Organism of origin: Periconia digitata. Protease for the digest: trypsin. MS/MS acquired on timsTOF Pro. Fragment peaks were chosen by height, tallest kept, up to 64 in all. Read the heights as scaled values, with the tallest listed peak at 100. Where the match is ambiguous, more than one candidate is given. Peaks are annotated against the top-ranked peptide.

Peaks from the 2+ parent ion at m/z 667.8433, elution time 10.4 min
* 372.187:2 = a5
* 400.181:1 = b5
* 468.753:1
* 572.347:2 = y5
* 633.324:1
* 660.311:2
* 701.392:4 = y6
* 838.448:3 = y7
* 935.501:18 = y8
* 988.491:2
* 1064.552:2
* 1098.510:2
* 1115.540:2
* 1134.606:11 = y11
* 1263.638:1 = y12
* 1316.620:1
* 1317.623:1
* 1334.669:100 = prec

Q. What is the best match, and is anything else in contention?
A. AEAGAPHEGVLQR 99%

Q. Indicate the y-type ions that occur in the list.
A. y5, y6, y7, y8, y11 and y12.